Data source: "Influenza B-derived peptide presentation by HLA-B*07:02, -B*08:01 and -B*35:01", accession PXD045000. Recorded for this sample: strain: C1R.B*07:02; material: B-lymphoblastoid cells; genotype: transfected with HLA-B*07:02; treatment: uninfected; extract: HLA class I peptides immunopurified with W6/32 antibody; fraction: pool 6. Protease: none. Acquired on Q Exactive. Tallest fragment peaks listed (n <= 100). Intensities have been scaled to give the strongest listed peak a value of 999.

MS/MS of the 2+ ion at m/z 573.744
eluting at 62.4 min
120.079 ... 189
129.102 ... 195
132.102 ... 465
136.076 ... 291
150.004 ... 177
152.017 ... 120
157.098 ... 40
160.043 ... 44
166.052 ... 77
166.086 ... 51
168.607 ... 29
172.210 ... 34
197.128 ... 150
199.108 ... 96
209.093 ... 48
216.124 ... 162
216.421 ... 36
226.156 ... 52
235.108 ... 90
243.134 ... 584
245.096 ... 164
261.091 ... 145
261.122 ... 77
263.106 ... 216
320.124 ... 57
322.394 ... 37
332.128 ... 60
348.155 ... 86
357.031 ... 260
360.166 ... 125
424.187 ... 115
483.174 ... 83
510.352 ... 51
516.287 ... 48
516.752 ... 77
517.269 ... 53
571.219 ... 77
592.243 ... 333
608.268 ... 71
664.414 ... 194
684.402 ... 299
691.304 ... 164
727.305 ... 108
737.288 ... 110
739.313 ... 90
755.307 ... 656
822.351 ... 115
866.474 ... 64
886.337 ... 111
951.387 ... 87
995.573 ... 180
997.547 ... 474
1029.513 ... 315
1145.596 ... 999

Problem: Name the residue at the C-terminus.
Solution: Leucine or isoleucine (L/I)

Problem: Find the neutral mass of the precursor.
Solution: The expression (m/z − 1.00728) × 2 evaluates to 1145.473 Da.

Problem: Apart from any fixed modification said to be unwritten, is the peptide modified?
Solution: Yes. The peptide carries the following: oxidation on M1.

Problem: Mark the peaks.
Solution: 132.102: y1 | 245.096: b2 | 332.128: b3 | 592.243: b5 | 755.307: b6 | 243.134: y2-H2O | 691.304: b6-CH4SO | 822.351: b7-CH4SO | 951.387: b8-CH4SO | 348.155: internal-SPY | 424.187: internal-PYY | 608.268: internal-PSPYY | 739.313: internal-PSPYYM | 136.076: imm Y

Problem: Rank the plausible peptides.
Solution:
- M(ox)PSPYYMEL [99%]

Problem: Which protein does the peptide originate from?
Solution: DNA replication complex GINS protein PSF2 (GINS2, Q9Y248), residues 87 to 95.

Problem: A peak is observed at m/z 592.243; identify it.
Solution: What appears at m/z 592.243 is b5, namely the first 5 residues (MPSPY), charge 1+.